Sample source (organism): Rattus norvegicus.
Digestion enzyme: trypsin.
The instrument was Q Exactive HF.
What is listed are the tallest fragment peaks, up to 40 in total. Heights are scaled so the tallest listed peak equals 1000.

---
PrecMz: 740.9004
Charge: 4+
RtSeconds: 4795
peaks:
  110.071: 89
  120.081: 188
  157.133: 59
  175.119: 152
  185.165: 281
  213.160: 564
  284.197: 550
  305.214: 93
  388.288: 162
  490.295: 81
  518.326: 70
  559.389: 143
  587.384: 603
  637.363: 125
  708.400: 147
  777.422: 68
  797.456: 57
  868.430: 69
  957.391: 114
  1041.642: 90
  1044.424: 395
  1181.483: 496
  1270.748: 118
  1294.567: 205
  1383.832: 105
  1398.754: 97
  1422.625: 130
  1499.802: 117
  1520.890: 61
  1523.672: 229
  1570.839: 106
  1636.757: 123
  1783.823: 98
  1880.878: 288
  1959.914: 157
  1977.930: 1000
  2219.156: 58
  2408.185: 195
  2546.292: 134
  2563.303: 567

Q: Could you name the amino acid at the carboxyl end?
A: R, arginine.

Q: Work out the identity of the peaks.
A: 175.119: y1 +R, 957.391: y7, 1044.424: y8 +S, 1181.483: y9 +H, 1294.567: y10 +L, 1422.625: y11 +Q, 1523.672: y12 +T, 1636.757: y13 +L, 1783.823: y14 +F, 1880.878: y15 +P, 1977.930: y16 +P, 213.160: b2 +VL, 284.197: b3 +A, 1959.914: y16-H2O, 2546.292: y19-H2O, 185.165: a2, 587.384: internal PGK(tmtpro), 110.071: Imm-H, 120.081: Imm-F, 305.214: intact tag

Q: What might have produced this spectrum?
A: VLALPGK(tmtpro)PPFLTQLHSC(cam)FQTMDR (0.99)

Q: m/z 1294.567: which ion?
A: At m/z 1294.567: y10, corresponding to the last 10 residues (LHSCFQTMDR), charge 1+.

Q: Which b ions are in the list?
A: b2 and b3.